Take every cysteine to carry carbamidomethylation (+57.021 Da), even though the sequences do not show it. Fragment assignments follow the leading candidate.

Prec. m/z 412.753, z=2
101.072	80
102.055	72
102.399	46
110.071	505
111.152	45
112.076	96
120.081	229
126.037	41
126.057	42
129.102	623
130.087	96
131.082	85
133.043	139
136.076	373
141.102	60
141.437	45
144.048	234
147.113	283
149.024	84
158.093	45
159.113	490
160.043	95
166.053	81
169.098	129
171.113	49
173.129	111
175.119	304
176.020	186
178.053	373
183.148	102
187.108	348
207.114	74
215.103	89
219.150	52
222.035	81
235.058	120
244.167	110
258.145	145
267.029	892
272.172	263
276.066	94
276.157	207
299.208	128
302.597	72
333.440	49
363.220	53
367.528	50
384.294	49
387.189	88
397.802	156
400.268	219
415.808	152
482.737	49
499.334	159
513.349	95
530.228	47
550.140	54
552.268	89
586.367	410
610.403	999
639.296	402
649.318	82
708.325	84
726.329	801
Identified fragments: y1 at 175.119, y2 at 272.172, y3 at 400.268, y4 at 513.349, y5 at 610.403, y6^2 at 363.220, b2 at 215.103, y1-NH3 at 158.093, a2 at 187.108
Hits: {"VDPIKPR": 0.99}
Mods: none | Elemental formula: C37H65N11O10 | Calculated mass: 823.4916 Da | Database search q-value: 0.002 | Protein match: Stabilizer of axonemal microtubules 1 (SAXO1, Q8IYX7) | Position in protein: 117-123 | Observed mass: 823.491 Da

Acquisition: Proteins were proteolysed with trypsin. Recorded on Orbitrap Fusion. Fragment peaks have been charge-reduced to 1+ wherever their charge could be determined.